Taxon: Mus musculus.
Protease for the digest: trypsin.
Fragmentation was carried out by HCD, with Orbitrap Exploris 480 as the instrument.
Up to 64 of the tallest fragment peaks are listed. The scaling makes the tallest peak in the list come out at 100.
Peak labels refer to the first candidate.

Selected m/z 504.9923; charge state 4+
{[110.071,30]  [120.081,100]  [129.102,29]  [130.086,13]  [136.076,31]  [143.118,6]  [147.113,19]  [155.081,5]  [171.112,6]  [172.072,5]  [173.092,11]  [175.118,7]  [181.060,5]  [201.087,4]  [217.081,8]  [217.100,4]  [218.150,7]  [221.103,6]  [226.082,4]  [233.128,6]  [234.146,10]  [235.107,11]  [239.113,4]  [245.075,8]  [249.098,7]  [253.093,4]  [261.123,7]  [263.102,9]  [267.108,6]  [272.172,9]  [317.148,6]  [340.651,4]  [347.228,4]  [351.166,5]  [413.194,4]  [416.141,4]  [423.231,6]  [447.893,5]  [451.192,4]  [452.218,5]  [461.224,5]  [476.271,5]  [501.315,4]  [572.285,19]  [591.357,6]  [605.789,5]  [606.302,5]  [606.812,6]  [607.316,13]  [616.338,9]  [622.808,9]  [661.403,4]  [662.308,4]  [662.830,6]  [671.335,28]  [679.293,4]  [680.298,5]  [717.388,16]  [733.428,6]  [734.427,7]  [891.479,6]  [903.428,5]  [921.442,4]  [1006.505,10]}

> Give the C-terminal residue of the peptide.
Lysine, written K.

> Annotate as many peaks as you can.
110.071,imm H
120.081,imm F
129.102,y1-H2O
130.086,y1-NH3
143.118,GL-CO internal
147.113,y1
171.112,GL internal
172.072,NG internal
217.081,DT internal
221.103,TH-H2O internal
234.146,y2
235.107,a2
239.113,TH internal
245.075,DE internal
253.093,HD internal
263.102,b2
347.228,y3
416.141,DENG internal
447.893,y12³⁺
451.192,PTHD internal
476.271,y4
572.285,y10²⁺
622.808,y11²⁺
671.335,y12²⁺
891.479,y8
1006.505,y9

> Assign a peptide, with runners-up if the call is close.
FDENGLPTHDTEGKELSK
ID confidence: 99%